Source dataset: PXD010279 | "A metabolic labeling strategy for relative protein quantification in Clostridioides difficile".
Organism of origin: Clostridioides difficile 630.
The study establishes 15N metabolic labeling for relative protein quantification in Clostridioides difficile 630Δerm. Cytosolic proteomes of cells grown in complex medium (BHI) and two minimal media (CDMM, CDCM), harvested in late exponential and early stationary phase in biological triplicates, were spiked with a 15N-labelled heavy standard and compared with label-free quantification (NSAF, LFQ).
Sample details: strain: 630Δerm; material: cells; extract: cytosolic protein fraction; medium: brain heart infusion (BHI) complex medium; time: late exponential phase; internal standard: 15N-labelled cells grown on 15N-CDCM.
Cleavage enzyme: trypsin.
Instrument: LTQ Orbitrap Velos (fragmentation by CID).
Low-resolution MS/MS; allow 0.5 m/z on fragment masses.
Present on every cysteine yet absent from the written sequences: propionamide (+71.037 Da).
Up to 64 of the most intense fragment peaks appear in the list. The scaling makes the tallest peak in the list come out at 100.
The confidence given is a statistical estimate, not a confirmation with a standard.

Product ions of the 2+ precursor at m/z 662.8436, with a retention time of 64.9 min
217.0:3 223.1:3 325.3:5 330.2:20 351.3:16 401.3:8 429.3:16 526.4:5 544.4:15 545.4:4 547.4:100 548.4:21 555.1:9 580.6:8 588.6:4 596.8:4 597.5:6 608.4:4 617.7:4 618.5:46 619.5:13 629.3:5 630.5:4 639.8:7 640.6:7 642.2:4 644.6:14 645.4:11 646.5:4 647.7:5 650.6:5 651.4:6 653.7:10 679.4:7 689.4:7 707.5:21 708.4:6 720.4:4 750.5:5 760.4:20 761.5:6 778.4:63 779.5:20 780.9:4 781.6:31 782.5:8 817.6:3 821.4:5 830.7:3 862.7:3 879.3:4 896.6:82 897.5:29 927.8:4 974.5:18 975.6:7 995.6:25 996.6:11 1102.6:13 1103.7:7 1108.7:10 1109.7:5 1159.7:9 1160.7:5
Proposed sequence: TDLVDYAPVKGF
Estimated probability: 0.99
Mods: none | Monoisotopic mass: 1323.6711 Da | Explained intensity: 84% | Backbone bonds with an ion: 9 of 11 | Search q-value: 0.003 | Protein match: Proline--tRNA ligase 2 (proS2, Q18CD7) | Residues: 30-41 | Taxon: Clostridioides difficile | Precursor neutral mass: 1323.673 Da | Specificity: one end was not made by the enzyme
Fragment annotation: {"217.0": "b2", "223.1": "y2", "330.2": "b3", "351.3": "y3", "401.3": "a4", "429.3": "b4", "526.4": "b5-H2O", "544.4": "b5", "545.4": "b5 iso1", "547.4": "y5", "548.4": "y5 iso1", "555.1": "y10^2", "618.5": "y6", "619.5": "y6 iso1", "653.7": "precursor-H2O^2", "679.4": "a6", "689.4": "b6-H2O", "707.5": "b6", "708.4": "b6 iso1", "750.5": "a7", "760.4": "b7-H2O", "761.5": "b7-H2O iso1", "778.4": "b7", "779.5": "b7 iso1", "781.6": "y7", "782.5": "y7 iso1", "896.6": "y8", "897.5": "y8 iso1", "974.5": "b9", "975.6": "b9 iso1", "995.6": "y9", "996.6": "y9 iso1", "1102.6": "b10", "1103.7": "b10 iso1", "1108.7": "y10", "1109.7": "y10 iso1", "1159.7": "b11", "1160.7": "b11 iso1"}